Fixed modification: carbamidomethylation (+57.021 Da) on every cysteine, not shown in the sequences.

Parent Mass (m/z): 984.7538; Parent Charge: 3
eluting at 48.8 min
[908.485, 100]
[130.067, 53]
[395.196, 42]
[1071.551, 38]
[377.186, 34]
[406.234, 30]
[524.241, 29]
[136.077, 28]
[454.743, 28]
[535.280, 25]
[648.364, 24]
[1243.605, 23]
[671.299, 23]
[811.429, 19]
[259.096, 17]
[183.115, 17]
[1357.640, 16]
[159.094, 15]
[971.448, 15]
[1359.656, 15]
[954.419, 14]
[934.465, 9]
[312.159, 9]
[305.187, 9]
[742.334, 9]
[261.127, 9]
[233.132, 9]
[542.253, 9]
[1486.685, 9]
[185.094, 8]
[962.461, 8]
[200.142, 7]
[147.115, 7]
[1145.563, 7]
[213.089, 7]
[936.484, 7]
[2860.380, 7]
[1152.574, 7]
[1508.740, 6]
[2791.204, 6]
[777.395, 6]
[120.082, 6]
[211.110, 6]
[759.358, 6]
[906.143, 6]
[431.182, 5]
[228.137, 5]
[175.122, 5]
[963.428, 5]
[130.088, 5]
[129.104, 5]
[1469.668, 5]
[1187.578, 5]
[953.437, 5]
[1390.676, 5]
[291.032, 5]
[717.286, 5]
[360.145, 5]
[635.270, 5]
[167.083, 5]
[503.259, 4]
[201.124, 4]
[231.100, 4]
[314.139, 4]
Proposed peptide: QVTTEEAQTWCMENGDYPYLETSAK picked at isotope +1, probability 0.60; QVTTEEAQ[+0.9840]TWCMENGDYPYLETSAK, probability 0.25
Protein match: Ras-related protein Rab-9B (RAB9B, Q9NP90); Protein positions: 132-156; Organism: Homo sapiens; Neutral mass: 2951.240 Da (M+1 peak)
Peak assignments (top candidate):
129.104  y(1)-H2O
130.088  y(1)-NH3
136.077  imm(Y)
147.115  y(1)
159.094  imm(W)
200.142  a(2)
201.124  y(2)-NH3
211.110  b(2)-NH3
213.089  int. TE-H2O
228.137  b(2)
231.100  int. TE
233.132  int. YP-CO
259.096  int. EE
261.127  int. YP
305.187  y(3)
312.159  b(3)-NH3
360.145  int. TEE
406.234  y(4)
431.182  int. TEEA
454.743  y(8)++
503.259  int. PYLE
535.280  y(5)
542.253  b(5)-NH3
648.364  y(6)
671.299  b(6)-NH3
742.334  b(7)-NH3
759.358  b(7)
811.429  y(7)
908.485  y(8)
971.448  b(9)-NH3
1071.551  y(9)
1243.605  y(11)
1357.640  y(12)
1469.668  y(13)-NH3
1486.685  y(13)

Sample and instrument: The sample was obtained from Homo sapiens. The proteins underwent trypsin digestion. These are HCD spectra.